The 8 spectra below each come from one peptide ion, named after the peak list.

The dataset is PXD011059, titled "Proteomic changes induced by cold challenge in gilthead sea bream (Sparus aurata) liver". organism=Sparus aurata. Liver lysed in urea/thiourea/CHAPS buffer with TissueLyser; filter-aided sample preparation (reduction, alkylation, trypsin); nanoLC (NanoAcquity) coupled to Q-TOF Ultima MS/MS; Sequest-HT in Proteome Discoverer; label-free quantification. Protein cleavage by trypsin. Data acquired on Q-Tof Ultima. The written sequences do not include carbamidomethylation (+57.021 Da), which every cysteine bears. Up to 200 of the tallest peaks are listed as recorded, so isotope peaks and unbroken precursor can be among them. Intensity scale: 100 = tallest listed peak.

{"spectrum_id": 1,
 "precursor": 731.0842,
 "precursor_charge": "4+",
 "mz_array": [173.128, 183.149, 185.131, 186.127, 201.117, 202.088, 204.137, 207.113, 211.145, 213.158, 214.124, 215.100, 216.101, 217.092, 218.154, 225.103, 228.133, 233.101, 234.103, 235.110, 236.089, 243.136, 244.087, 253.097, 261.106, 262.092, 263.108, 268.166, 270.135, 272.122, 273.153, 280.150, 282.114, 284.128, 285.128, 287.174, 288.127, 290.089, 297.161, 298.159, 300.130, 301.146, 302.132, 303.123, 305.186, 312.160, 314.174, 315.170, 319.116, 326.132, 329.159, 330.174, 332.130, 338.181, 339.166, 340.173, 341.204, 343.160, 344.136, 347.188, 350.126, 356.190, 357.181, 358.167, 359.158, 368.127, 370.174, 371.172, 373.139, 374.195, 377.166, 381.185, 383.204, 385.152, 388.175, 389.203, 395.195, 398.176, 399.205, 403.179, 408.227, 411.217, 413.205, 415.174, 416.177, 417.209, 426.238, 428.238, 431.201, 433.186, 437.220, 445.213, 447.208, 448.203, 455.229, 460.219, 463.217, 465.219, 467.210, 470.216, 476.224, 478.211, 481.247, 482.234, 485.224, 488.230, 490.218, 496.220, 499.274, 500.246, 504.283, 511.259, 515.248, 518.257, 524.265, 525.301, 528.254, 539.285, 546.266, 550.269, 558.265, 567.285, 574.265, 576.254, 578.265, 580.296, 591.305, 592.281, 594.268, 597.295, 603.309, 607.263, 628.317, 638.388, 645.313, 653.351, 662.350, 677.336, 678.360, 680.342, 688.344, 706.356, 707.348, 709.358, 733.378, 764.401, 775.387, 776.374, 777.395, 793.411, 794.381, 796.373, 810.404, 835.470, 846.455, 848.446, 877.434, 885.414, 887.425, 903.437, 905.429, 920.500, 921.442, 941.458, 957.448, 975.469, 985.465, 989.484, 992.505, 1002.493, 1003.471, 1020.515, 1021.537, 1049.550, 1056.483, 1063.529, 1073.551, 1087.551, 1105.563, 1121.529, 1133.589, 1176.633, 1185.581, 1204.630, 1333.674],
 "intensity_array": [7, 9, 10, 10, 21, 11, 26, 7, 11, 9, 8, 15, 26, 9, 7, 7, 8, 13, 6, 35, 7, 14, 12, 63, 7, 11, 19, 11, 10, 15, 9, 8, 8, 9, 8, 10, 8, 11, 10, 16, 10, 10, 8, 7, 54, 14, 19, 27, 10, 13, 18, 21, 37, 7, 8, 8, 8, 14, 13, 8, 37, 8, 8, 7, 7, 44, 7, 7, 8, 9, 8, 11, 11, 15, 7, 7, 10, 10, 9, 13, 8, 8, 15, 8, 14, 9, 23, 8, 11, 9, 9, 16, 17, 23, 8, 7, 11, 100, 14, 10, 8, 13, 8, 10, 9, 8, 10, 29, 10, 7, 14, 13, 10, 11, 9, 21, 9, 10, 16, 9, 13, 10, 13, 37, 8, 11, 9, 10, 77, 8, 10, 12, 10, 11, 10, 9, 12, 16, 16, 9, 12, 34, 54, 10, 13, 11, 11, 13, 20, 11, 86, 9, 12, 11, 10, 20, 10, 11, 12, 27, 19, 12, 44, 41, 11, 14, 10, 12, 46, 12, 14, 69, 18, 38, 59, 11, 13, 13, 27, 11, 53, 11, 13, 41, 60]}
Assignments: internal PI-CO = 183.149; internal LA = 185.131; y2-H2O = 186.127; internal SGG = 202.088; y2 = 204.137; internal FS-CO = 207.113; internal PI = 211.145; internal VL = 213.158; internal GGV = 214.124; internal SQ = 216.101; a2 = 225.103; internal QV = 228.133; y4++ = 233.101; internal FS = 235.110; internal LE = 243.136; b2 = 253.097; internal CT = 262.092; internal DF = 263.108; y3-H2O = 287.174; b5-H2O++ = 288.127; internal EC = 290.089; internal SQV-H2O = 297.161; y3 = 305.186; internal SLE-H2O = 312.160; internal LAE = 314.174; internal SQV = 315.170; internal CTG = 319.116; internal SLE = 330.174; internal AEM = 332.130; b3-H2O = 350.126; b3 = 368.127; internal PISQ = 426.238; internal AEMT = 433.186; internal LAEM = 445.213; y4-H2O = 447.208; y4-NH3 = 448.203; internal DFSL = 463.217; y4 = 465.219; b4-H2O = 478.211; b4 = 496.220; internal PISQV = 525.301; b10++ = 567.285; b5-NH3 = 576.254; y10++ = 578.265; y5 = 594.268; internal PISQVL = 638.388; a6 = 678.360; b6-H2O = 688.344; b6 = 706.356; y6 = 707.348; b7-H2O = 775.387; b7-NH3 = 776.374; b7 = 793.411; y7 = 794.381; b8-H2O = 903.437; b8 = 921.442; y8 = 941.458; y19-NH3++ = 992.505; b9-H2O = 1002.493; b9-NH3 = 1003.471; b9 = 1020.515; y9 = 1056.483; b10 = 1133.589; b11 = 1204.630; b12 = 1333.674
Rank 1: DHDKPISQVLAEMTSGGVDFSLECTGK (prob. 0.99)
PTMs: only the fixed ones; Intensity explained: 57%

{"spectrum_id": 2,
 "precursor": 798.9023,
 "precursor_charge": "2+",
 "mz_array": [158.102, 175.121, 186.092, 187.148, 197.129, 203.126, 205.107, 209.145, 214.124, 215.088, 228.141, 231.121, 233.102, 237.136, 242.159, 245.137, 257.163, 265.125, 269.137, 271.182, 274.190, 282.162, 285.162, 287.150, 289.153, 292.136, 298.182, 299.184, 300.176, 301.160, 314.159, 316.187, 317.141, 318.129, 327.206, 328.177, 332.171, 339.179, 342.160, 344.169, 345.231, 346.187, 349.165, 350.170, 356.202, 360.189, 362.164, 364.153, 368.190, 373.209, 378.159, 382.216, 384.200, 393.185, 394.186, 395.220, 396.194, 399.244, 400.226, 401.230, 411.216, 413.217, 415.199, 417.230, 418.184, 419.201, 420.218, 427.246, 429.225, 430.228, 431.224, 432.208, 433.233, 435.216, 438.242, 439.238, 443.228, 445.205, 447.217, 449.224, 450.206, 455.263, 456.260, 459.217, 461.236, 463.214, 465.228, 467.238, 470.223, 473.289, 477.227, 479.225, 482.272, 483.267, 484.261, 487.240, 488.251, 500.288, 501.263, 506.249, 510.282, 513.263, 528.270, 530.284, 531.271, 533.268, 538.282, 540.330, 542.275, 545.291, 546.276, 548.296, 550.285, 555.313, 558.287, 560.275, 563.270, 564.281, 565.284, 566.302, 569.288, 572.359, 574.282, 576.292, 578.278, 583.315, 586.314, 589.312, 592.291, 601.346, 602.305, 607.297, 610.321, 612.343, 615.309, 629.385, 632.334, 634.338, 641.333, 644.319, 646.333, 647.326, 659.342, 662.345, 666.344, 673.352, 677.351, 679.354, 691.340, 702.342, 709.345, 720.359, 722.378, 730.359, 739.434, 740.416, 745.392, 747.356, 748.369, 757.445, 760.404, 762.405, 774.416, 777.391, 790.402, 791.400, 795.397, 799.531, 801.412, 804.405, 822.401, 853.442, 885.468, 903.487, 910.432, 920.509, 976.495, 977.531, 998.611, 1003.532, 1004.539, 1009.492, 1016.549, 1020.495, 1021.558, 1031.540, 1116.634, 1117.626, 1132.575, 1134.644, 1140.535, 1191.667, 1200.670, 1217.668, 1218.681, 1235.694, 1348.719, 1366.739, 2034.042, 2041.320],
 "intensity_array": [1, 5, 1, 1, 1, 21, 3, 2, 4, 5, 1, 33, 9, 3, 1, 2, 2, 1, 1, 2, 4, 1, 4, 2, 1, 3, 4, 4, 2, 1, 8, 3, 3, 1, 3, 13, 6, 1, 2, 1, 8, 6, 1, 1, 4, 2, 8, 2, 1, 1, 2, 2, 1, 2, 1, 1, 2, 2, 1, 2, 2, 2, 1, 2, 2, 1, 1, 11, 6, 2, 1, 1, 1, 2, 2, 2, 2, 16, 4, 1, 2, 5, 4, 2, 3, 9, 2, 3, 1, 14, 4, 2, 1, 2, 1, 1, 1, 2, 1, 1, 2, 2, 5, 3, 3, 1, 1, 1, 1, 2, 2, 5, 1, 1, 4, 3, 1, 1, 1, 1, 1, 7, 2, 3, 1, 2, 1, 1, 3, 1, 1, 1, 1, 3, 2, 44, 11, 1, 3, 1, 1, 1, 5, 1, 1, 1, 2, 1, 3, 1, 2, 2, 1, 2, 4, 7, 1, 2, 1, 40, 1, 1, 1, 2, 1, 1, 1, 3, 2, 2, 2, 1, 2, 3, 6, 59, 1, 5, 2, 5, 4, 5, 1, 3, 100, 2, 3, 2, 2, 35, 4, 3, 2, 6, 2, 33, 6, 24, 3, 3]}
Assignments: y1 = 175.121; internal QG = 186.092; a2 = 203.126; internal MT-CO = 205.107; internal MT-H2O = 215.088; internal VQ = 228.141; b2 = 231.121; internal MT = 233.102; y2-NH3 = 257.163; internal TY = 265.125; y2 = 274.190; internal QGV = 285.162; internal YQ = 292.136; internal TLT-H2O = 298.182; internal VMT-H2O = 314.159; internal TLT = 316.187; internal MTL-H2O = 328.177; internal VMT = 332.171; y3 = 345.231; internal MTL = 346.187; internal GVQA = 356.202; b3 = 362.164; internal TYQ = 393.185; internal QGVQ = 413.217; a4 = 435.216; b4-H2O = 445.205; internal TYQG = 450.206; y4-NH3 = 456.260; b4 = 463.214; y4 = 473.289; a5 = 548.296; b5-H2O = 558.287; y5 = 572.359; b5 = 576.292; y6 = 629.385; b6-H2O = 659.342; b6 = 677.351; y7-NH3 = 740.416; y7 = 757.445; b7-H2O = 822.401; y8-NH3 = 903.487; y8 = 920.509; y9-H2O = 1003.532; y9-H2O iso1 = 1004.539; y9 = 1021.558; y10-H2O = 1116.634; y10-H2O iso1 = 1117.626; y10 = 1134.644; y11-H2O = 1217.668; y11-H2O iso1 = 1218.681; y11 = 1235.694; y12-H2O = 1348.719; y12 = 1366.739
Rank 1: MVMTLTYQGVQAVR (prob. 0.99)
PTMs: none; Intensity explained: 67%

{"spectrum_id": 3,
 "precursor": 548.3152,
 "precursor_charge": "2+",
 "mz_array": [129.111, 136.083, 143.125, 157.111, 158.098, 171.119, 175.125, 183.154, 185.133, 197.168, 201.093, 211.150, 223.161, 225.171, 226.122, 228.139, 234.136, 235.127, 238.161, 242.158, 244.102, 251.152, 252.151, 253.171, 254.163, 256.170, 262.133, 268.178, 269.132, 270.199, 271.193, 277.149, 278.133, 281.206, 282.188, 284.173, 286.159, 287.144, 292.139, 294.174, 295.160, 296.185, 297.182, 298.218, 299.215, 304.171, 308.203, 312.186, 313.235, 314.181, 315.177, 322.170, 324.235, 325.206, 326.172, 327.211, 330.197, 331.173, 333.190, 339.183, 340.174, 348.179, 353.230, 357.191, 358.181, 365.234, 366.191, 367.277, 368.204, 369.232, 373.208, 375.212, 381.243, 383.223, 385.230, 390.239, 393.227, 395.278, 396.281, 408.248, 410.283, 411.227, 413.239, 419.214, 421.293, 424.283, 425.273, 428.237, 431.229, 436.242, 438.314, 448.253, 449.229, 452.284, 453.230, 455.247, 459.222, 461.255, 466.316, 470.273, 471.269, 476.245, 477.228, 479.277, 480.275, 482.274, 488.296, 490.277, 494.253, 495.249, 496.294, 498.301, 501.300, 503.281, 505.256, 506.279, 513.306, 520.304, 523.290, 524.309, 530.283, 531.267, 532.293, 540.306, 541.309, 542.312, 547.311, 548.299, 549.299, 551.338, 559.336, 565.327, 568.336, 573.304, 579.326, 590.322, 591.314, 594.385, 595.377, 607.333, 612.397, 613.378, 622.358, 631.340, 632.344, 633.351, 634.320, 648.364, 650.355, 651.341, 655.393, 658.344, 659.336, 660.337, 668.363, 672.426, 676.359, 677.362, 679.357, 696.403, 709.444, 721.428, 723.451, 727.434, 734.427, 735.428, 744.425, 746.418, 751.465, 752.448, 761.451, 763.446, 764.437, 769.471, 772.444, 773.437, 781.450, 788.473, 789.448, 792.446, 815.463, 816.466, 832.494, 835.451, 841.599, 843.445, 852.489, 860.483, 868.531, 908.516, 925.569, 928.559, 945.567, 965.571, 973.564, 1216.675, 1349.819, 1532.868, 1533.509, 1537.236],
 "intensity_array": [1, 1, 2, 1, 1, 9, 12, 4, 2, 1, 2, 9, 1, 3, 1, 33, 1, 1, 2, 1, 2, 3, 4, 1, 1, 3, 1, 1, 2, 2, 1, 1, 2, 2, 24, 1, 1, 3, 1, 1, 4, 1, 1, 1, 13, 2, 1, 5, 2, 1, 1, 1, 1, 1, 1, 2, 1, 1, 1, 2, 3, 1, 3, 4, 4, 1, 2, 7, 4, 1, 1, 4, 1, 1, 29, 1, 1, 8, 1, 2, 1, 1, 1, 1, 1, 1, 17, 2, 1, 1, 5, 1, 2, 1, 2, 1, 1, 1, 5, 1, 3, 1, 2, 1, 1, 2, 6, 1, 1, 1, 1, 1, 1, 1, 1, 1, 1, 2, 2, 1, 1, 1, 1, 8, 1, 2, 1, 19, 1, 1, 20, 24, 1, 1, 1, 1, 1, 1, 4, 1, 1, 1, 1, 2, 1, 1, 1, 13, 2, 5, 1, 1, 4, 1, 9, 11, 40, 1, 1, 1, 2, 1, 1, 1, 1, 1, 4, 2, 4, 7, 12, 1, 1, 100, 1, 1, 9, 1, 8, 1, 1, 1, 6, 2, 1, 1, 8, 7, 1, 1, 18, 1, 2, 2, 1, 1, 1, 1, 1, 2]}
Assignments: a2 = 143.125; y1-H2O = 157.111; y1-NH3 = 158.098; b2 = 171.119; y1 = 175.125; internal PL-CO = 183.154; internal LA = 185.133; internal AE = 201.093; internal PL = 211.150; b3 = 228.139; internal VGV = 256.170; internal PLA = 282.188; y2-H2O = 286.159; y2-NH3 = 287.144; internal LAL = 298.218; a4 = 299.215; y2 = 304.171; internal LAE = 314.181; b4 = 327.211; internal VGVP = 353.230; y3-H2O = 357.191; y3-NH3 = 358.181; y3 = 375.212; internal PLAL = 395.278; internal PLAL iso1 = 396.281; internal PLALA = 466.316; y4-H2O = 470.273; y4-NH3 = 471.269; y4 = 488.296; y5-NH3 = 542.312; y5 = 559.336; y6-NH3 = 655.393; y6 = 672.426; y7-H2O = 751.465; y7-NH3 = 752.448; y7 = 769.471; y8 = 868.531; y9 = 925.569
Rank 1: AVGVPLALAER (prob. 0.99)
PTMs: none; Intensity explained: 45%

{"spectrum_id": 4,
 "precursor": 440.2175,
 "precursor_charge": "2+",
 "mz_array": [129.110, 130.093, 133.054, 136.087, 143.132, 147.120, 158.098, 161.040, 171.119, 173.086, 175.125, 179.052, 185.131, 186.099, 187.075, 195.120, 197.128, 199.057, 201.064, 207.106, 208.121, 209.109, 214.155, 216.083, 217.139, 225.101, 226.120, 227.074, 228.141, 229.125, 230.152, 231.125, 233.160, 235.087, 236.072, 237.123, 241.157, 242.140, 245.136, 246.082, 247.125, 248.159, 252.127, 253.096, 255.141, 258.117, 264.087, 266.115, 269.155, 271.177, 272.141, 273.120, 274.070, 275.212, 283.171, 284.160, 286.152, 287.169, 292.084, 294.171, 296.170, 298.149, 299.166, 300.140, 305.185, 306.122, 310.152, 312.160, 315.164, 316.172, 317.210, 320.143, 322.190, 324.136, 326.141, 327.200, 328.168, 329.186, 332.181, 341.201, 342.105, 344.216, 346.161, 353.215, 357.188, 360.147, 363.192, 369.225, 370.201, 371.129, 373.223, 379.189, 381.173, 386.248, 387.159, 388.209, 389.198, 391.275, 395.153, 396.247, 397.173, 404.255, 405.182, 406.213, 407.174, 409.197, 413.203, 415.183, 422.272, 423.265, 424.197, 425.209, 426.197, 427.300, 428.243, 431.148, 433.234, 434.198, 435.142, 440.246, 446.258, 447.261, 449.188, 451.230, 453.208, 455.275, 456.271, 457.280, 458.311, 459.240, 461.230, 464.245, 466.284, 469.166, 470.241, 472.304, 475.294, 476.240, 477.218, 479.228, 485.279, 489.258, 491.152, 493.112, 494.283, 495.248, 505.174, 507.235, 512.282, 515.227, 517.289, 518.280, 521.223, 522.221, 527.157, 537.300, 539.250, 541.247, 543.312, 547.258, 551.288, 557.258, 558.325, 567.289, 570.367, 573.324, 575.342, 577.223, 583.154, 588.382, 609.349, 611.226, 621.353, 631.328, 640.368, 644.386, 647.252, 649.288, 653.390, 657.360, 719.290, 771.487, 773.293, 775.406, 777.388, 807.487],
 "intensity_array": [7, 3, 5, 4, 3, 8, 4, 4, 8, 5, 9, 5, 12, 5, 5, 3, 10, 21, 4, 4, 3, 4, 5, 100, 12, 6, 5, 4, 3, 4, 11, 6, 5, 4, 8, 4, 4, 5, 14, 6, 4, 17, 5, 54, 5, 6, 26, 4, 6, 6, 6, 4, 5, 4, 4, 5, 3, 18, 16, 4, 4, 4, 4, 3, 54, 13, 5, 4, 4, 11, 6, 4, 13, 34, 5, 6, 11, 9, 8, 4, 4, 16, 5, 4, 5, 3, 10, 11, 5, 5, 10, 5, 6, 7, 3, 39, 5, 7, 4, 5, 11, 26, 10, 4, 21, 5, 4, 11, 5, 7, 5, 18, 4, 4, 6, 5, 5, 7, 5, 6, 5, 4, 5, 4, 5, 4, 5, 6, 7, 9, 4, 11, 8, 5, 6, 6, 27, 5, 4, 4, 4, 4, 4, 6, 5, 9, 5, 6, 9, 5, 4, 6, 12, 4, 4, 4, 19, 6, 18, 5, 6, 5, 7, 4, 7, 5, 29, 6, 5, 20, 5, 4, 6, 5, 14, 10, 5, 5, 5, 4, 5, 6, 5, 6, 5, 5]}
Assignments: y1-NH3 = 130.093; y1 = 147.120; internal AVG = 228.141; y2-H2O = 230.152; y2 = 248.159; a2 = 264.087; b2-H2O = 274.070; y3-H2O = 287.169; b2 = 292.084; y3 = 305.185; internal MIA = 316.172; internal AVGT = 329.186; y4-H2O = 386.248; b3-H2O = 387.159; y4 = 404.255; y5-H2O = 457.280; y5 = 475.294; b5-H2O = 557.258; y6-H2O = 570.367; y6 = 588.382
Rank 1: CMIAVGTK (prob. 0.99)
PTMs: only the fixed ones; Intensity explained: 18%

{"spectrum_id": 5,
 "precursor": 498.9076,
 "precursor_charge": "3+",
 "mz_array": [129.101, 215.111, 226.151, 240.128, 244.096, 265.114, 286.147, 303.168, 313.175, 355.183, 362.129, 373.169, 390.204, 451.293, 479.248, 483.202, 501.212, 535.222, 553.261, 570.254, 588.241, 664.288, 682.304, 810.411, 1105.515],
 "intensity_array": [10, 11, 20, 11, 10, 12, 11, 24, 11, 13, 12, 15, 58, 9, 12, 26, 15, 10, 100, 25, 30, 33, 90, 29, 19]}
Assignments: y2-NH3 = 215.111; internal PK = 226.151; b3 = 244.096; y3-NH3 = 286.147; y3 = 303.168; y4-NH3 = 373.169; y4 = 390.204; b5-H2O = 483.202; b5 = 501.212; y5 = 553.261; b6-H2O = 570.254; b6 = 588.241; y6-H2O = 664.288; y6 = 682.304; y7 = 810.411; b10 = 1105.515
Rank 1: GGEKESPKEYSAGR (prob. 0.99)
PTMs: none; Intensity explained: 84%

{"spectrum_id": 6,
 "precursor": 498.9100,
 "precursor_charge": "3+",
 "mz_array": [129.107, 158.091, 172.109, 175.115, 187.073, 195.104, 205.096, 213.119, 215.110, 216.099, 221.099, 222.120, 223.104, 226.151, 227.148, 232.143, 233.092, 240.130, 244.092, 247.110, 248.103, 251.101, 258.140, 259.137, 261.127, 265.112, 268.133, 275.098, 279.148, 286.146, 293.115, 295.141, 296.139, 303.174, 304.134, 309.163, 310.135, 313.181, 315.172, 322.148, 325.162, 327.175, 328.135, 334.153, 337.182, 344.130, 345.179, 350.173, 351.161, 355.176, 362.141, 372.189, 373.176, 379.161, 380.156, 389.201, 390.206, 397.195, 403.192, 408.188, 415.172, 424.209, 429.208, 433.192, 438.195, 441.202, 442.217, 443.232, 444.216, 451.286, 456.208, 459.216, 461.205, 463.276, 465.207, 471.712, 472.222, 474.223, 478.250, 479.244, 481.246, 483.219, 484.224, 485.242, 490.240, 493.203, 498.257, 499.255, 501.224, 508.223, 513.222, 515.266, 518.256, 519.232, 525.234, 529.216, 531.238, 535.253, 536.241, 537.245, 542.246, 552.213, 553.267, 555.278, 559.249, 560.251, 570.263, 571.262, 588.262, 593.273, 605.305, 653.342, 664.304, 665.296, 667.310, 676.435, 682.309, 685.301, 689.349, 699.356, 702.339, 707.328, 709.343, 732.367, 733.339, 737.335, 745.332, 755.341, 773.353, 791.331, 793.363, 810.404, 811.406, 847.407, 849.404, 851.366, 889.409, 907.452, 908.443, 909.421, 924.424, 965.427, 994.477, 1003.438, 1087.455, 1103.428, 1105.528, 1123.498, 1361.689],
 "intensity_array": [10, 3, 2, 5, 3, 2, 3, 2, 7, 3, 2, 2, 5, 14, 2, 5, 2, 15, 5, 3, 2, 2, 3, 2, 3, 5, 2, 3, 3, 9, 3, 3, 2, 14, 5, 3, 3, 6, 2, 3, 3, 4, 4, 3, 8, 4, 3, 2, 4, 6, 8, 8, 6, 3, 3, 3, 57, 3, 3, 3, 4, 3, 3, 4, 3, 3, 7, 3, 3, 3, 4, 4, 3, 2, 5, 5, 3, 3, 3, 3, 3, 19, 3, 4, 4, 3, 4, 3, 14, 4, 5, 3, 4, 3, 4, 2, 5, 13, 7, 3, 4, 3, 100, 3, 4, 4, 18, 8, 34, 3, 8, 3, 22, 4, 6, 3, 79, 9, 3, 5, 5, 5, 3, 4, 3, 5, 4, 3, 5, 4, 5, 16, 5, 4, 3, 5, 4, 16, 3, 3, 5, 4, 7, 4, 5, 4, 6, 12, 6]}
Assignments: y1-NH3 = 158.091; y1 = 175.115; internal GE = 187.073; y2-NH3 = 215.110; a3 = 216.099; internal YS-CO = 223.104; internal PK = 226.151; y2 = 232.143; internal YS-H2O = 233.092; internal EK-H2O = 240.130; b3 = 244.092; internal YS = 251.101; internal EK = 258.140; internal EY-CO = 265.112; y5-H2O++ = 268.133; internal EY-H2O = 275.098; y3-NH3 = 286.146; internal EY = 293.115; y3 = 303.174; internal SPK = 313.181; b7-H2O++ = 334.153; internal KES = 345.179; b4 = 372.189; y4-NH3 = 373.176; internal YSAG = 379.161; y4 = 390.206; y7-NH3++ = 397.195; b9++ = 471.712; b5-H2O = 483.219; b5-H2O iso1 = 484.224; b5 = 501.224; internal PKEY = 518.256; y5-H2O = 535.253; y5-NH3 = 536.241; y5-NH3 iso1 = 537.245; y5 = 553.267; b6-H2O = 570.263; b6-H2O iso1 = 571.262; b6 = 588.262; y6-H2O = 664.304; y6-NH3 = 665.296; b7-H2O = 667.310; y6 = 682.309; b7 = 685.301; y7-NH3 = 793.363; y7 = 810.404; y7 iso1 = 811.406; y8-H2O = 889.409; y8 = 907.452; y8 iso1 = 908.443; b9-H2O = 924.424; y9 = 994.477; b10-H2O = 1087.455; b10 = 1105.528; y10 = 1123.498
Rank 1: GGEKESPKEYSAGR (prob. 0.99)
PTMs: none; Intensity explained: 64%

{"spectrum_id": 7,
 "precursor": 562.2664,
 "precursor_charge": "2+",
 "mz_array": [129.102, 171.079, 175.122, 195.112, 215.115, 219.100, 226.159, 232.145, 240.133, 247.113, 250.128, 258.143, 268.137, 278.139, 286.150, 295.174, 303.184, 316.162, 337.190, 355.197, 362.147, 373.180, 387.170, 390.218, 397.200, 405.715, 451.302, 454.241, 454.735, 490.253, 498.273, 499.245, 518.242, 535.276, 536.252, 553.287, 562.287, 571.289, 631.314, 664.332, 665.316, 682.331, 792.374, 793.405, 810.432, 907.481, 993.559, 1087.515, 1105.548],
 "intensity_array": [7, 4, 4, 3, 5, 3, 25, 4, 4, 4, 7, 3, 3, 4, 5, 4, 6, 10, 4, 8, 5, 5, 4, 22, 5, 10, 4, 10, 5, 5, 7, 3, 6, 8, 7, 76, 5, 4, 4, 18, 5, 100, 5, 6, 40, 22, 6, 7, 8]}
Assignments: y1 = 175.122; y2-NH3 = 215.115; internal PK = 226.159; y2 = 232.145; y5-H2O++ = 268.137; b5++ = 286.150; y3 = 303.184; y4 = 390.218; y7-NH3++ = 397.200; y7++ = 405.715; y8++ = 454.241; y8++ iso1 = 454.735; y5-H2O = 535.276; y5-NH3 = 536.252; y5 = 553.287; prec++ = 562.287; b5 = 571.289; y6-H2O = 664.332; y6-NH3 = 665.316; y6 = 682.331; y7-NH3 = 793.405; y7 = 810.432; y8 = 907.481
Rank 1: ESPKEYSAGR (prob. 0.99)
PTMs: none; Intensity explained: 75%

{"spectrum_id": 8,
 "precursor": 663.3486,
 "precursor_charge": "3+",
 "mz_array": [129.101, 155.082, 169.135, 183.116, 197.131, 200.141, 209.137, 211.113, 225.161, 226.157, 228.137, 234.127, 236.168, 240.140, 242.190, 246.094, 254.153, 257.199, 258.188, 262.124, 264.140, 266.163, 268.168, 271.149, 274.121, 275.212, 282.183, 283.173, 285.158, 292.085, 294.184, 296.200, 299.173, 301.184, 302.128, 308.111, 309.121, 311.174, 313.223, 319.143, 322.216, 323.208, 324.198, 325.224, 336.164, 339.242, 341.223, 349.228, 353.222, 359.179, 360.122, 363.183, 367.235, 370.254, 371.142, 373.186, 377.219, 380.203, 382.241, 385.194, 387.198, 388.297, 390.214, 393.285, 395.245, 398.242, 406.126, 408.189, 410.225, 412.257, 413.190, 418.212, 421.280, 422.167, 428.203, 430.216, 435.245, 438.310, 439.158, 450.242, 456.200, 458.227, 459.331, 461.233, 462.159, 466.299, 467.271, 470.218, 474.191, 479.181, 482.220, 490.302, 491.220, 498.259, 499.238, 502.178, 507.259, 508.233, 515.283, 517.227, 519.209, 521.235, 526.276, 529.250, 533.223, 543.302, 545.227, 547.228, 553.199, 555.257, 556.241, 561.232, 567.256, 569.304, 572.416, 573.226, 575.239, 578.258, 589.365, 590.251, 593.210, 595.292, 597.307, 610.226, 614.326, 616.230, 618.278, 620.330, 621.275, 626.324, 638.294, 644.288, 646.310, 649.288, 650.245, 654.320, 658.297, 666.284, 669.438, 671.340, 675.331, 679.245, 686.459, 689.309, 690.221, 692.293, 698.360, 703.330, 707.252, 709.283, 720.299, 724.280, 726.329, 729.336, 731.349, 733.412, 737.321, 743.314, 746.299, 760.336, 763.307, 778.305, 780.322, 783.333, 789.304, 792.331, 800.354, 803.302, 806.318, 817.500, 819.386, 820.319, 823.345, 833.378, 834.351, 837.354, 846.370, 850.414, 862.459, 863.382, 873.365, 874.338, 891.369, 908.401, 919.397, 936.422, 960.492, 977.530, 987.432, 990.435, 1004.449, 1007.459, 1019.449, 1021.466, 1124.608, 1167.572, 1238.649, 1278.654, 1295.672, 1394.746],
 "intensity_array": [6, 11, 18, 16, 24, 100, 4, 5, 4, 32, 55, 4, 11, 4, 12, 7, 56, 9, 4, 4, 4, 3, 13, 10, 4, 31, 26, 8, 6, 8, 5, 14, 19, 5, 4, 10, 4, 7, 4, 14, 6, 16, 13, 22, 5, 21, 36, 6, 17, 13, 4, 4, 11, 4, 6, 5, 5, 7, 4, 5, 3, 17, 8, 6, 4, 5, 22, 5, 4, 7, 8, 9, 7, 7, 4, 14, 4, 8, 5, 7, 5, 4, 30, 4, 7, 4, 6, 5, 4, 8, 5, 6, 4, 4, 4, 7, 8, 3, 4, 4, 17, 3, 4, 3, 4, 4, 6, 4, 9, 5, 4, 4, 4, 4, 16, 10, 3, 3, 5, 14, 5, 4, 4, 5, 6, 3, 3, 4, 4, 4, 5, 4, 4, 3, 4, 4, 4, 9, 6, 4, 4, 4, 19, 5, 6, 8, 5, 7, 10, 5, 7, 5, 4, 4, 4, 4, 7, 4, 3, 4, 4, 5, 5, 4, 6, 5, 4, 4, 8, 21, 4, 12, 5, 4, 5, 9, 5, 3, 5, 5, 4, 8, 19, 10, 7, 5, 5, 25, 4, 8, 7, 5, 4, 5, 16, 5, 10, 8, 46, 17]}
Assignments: y1-H2O = 129.101; a2 = 200.141; b2-NH3 = 211.113; b2 = 228.137; internal GPV = 254.153; y2-H2O = 257.199; y2-NH3 = 258.188; internal LGP = 268.168; y2 = 275.212; internal PVV = 296.200; internal NLA = 299.173; a3 = 313.223; internal GNF = 319.143; b3-H2O = 323.208; b3-NH3 = 324.198; b3 = 341.223; internal GPVV = 353.222; internal MNL = 359.179; internal LGPV = 367.235; a4 = 370.254; y3 = 388.297; b4 = 398.242; internal CMN = 406.126; internal NLAI = 412.257; internal VGNF = 418.212; internal MNLA = 430.216; internal FCM = 439.158; y4 = 459.331; internal PVVGN = 467.271; internal GNFC = 479.181; internal CMNL = 519.209; internal NFCM = 553.199; y5 = 572.416; internal PVVGNF = 614.326; y6-NH3 = 669.438; y6 = 686.459; b8-NH3 = 733.412; y7 = 817.500; y8-NH3 = 960.492; y8 = 977.530; y9 = 1124.608; y10 = 1238.649; y11-NH3 = 1278.654; y11 = 1295.672; y12 = 1394.746
Rank 1: NLLGPVVGNFCMNLAIKK (prob. 0.99)
PTMs: only the fixed ones; Intensity explained: 45%